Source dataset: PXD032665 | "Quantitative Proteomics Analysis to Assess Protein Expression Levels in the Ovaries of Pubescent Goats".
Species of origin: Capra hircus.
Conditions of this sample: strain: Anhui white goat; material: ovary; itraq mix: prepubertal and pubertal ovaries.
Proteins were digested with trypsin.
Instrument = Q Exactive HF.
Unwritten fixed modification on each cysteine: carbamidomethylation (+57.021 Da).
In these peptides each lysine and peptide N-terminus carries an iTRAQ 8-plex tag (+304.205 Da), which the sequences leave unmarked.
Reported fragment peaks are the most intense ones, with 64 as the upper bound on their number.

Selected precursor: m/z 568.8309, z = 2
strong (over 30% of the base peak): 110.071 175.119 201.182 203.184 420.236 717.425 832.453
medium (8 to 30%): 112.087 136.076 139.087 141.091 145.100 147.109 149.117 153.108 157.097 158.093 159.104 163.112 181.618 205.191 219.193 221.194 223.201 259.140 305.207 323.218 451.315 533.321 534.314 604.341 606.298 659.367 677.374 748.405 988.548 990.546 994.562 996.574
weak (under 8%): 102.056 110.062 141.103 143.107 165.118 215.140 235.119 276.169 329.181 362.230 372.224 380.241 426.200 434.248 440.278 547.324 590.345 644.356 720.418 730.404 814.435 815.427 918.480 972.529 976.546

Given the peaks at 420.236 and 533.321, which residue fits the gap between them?
For a gap of 113.085, the match is leucine or isoleucine (L/I), with residue mass 113.084.

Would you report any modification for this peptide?
No, none to report.

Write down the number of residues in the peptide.
8 residues in total.

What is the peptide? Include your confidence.
DIGSALTR (0.99)

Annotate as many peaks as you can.
112.09 (imm. R-NH3) | 158.09 (y1-NH3) | 175.12 (y1) | 259.14 (y2-NH3) | 276.17 (y2) | 329.18 (int. IGSA) | 372.22 (y3-NH3) | 420.24 (b1) | 533.32 (b2) | 547.32 (y5) | 590.35 (b3) | 604.34 (y6) | 659.37 (b4-H2O) | 677.37 (b4) | 717.43 (y7) | 720.42 (a5) | 730.40 (b5-H2O) | 748.41 (b5)

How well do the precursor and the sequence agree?
The error is -2.8 ppm, given a calculated m/z of 568.8325.